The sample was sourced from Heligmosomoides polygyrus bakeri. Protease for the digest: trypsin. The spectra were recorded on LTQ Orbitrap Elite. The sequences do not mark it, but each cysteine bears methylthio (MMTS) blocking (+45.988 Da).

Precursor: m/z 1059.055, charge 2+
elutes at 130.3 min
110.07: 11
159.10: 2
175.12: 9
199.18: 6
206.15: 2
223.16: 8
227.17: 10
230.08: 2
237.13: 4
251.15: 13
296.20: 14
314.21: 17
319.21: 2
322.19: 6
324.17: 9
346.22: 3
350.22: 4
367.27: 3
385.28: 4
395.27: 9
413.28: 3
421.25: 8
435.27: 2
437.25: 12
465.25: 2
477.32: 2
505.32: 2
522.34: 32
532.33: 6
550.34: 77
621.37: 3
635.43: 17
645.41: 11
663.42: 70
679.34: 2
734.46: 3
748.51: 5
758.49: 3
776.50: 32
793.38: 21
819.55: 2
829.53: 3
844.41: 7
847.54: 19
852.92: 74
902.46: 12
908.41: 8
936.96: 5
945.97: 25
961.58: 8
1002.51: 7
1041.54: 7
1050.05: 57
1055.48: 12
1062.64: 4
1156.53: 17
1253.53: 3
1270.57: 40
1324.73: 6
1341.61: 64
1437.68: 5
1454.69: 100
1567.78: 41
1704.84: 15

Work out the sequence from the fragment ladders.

The uncharged mass of the precursor at m/z 1059.055 (2+) is 2116.095 Da.

y-ion ladder, read starting at the C-terminus, from H2O plus a proton (19.018):
y1 175.12: +156.10 = R
y2 322.19: +147.07 = F
y(n) 679.34: +357.15 = unidentified residues
y(n) 793.38: +114.04 = N
y(n) 908.41: +115.03 = D
y(n) 1055.48: +147.07 = F
y(n) 1156.53: +101.05 = T
y(n) 1270.57: +114.04 = N
y(n) 1341.61: +71.04 = A
y(n) 1454.69: +113.08 = L/I
y(n) 1567.78: +113.09 = L/I
y(n) 1704.84: +137.06 = H
End of the y ladder to MH+: 412.26 = unidentified residues

b fragments, read from the N-terminus, starting with one proton (1.007):
b2 227.17: +226.16 = tentatively L/I + L/I
b3 314.21: +87.04 = S
b4 413.28: +99.07 = V
b5 550.34: +137.06 = H
b6 663.42: +113.08 = L/I
b7 776.50: +113.08 = L/I
b8 847.54: +71.04 = A
b9 961.58: +114.04 = N
b10 1062.64: +101.06 = T
b12 1324.73: +262.09 = a mass that would fit C(+45.99) + L/I, or D + F, or M + M

That gives {226.16}SVHLLANTFDN{357.15}FR; these steps do not settle the rest. Read L as L or I.

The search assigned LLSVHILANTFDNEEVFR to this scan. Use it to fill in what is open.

LL weighs 226.168, for the gap of 226.16.
EEV weighs 357.154, for the gap of 357.15.
Peptide mass: 2116.095 Da (calculated).

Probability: 0.99
Matched peaks: 1454.69 y12, 550.34 b5, 852.92 y14^2+, 663.42 b6, 1341.61 y11, 1050.05 parent-H2O^2+, 1567.78 y13, 1270.57 y10, 776.50 b7, 522.34 a5, 945.97 y16^2+, 793.38 y6, 847.54 b8, 1156.53 y9, 314.21 b3, 635.43 a6, 1704.84 y14, 296.20 b3-H2O, 251.15 internal HI, 1055.48 y8, 437.25 internal LSVH, 902.46 y15^2+, 110.07 imm H, 645.41 b6-H2O, 227.17 b2, 395.27 b4-H2O, 175.12 y1, 324.17 internal SVH, 223.16 internal HI-CO, 908.41 y7, 961.58 b9, 844.41 y14-NH3^2+, 1002.51 y17^2+, 322.19 y2, 532.33 b5-H2O, 199.18 a2, 1324.73 b12, 936.96 y16-H2O^2+, 748.51 a7, 237.13 internal VH, 1062.64 b10, 350.22 internal VHI, 385.28 a4, 758.49 b7-H2O, 413.28 b4, 829.53 b8-H2O, 435.27 internal HILA, 679.34 y5, 230.08 internal DN, 819.55 a8